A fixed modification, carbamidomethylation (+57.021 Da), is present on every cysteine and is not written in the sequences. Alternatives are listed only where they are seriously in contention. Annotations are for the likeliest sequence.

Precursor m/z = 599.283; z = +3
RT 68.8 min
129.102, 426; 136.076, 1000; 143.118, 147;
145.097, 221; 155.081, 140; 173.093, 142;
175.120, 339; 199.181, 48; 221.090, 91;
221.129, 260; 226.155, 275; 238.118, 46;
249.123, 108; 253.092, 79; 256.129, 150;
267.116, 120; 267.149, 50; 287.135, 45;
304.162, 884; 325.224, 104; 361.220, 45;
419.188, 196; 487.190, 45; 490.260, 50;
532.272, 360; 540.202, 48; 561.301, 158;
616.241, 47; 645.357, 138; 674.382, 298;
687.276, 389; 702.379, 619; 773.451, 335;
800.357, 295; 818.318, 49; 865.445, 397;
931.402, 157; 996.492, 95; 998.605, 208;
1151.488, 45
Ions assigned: 136.076 -> Y immonium, 175.120 -> y1, 221.090 -> int YG, 253.092 -> int HD, 287.135 -> y2-NH3, 304.162 -> y2, 419.188 -> y3, 487.190 -> b4, 532.272 -> y4, 616.241 -> b5, 645.357 -> y5, 687.276 -> b6, 702.379 -> y6, 800.357 -> b7, 865.445 -> y7, 931.402 -> b8, 996.492 -> y8, 1151.488 -> b10
Top hit: FSHDEAIMYGIIDER
Estimated confidence: secure, 99%
Modifications: none | Chemical formula: C79H118N20O26S | Explained intensity: 60% | Cleavages seen: 11 of 14 | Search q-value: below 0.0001 | Stretches of unproven order: F1-D4
Probable second peptide in the scan: ATTFFDDPKVIAEVSR (3+, m/z 599.31): 173.093 -> b2, 361.220 -> y3, 490.260 -> y4, 561.301 -> y5, 674.382 -> y6, 773.451 -> y7, 998.605 -> y9

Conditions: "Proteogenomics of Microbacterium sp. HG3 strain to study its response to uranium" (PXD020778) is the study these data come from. The sample derives from Microbacterium sp. Recorded for this sample: strain: HG3. enzyme=trypsin. The instrument in this experiment was Q Exactive HF.